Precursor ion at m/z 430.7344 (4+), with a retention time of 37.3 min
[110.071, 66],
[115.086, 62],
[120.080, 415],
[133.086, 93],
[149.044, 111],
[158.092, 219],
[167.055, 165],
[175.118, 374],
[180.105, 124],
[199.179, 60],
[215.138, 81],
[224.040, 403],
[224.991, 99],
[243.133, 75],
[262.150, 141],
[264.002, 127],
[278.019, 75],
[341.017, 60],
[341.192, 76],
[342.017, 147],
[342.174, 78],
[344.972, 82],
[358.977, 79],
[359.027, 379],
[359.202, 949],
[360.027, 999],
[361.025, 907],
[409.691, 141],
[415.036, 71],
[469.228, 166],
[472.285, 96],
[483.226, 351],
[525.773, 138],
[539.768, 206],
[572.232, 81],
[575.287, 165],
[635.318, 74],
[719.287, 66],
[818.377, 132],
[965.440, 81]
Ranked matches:
1. LEDSHVHFLAVIPSR [secure, 99%]
Modifications: none
Elemental formula: C78H122N22O22
Calculated mass: 1718.9104 Da
Mass error: -1.1 ppm
Explained intensity: 46%
Cleavages seen: 9 of 14
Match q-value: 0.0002
Precursor neutral mass: 1718.908 Da
Ion assignments: 110.071 is Imm-H; 120.080 is Imm-F; 158.092 is y1-NH3; 175.118 is y1; 180.105 is y3^2; 215.138 is a2; 243.133 is b2; 262.150 is y2; 341.192 is y3-H2O; 342.174 is y3-NH3; 359.202 is y3; 409.691 is b7^2; 472.285 is y4; 483.226 is b8^2; 539.768 is b9^2; 575.287 is b10^2; 818.377 is b7; 965.440 is b8

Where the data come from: Digest: trypsin. Instrument = Q Exactive HF.